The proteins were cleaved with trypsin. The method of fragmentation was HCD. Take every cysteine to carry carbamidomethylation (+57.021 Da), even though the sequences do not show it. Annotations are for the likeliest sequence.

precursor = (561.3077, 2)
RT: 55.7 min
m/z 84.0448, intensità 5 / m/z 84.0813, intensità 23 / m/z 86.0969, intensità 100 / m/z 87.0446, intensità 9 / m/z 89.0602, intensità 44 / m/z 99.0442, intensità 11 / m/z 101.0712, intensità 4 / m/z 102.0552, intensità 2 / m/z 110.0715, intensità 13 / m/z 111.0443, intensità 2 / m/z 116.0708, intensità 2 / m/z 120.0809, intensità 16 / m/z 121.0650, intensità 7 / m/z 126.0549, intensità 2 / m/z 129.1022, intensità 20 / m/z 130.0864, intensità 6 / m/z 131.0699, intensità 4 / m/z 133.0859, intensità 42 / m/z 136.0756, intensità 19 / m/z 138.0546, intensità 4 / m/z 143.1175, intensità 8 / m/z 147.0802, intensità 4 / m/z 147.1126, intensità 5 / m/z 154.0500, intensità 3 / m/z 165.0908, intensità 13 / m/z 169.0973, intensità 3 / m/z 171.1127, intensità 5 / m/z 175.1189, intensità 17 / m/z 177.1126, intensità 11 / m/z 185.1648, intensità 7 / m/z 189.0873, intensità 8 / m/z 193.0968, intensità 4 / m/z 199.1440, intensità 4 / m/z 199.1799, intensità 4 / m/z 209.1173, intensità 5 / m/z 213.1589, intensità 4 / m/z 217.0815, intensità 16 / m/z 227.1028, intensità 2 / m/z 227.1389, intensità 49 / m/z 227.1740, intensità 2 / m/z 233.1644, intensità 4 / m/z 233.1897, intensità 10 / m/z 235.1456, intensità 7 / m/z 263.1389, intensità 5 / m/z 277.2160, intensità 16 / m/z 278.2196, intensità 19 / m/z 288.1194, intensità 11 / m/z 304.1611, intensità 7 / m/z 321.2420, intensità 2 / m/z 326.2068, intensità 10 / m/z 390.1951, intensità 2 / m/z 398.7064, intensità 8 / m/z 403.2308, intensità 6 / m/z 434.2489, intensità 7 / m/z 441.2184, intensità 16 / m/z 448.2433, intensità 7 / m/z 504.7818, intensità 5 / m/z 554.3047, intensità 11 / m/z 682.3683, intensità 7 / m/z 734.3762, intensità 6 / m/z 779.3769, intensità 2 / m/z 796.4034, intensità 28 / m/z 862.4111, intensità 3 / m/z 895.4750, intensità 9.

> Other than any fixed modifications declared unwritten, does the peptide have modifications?
Yes. Present: acetylation on the N-terminus.

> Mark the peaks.
175.1189  y1
304.1611  y2
441.2184  y3
554.3047  y4
682.3683  y5
796.4034  y6
398.7064  y6(2+)
895.4750  y7
448.2433  y7(2+)
504.7818  y8(2+)
227.1389  b2
326.2068  b3
779.3769  y6-NH3
390.1951  y6-NH3(2+)
199.1440  a2
185.1648  int. LV-CO
213.1589  int. LV
84.0448  imm(E-H2O)
86.0969  imm(L/I)
101.0712  imm(Q)
102.0552  imm(E)
110.0715  imm(H)

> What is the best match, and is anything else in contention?
[Acetyl]-ALVNQLHER
Estimated confidence: 99%
Competing matches: none in contention

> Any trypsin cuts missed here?
There are none.

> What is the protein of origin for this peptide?
Methylcrotonoyl-CoA carboxylase beta chain, mitochondrial (MCCC2, Q9HCC0), residues 51 to 59.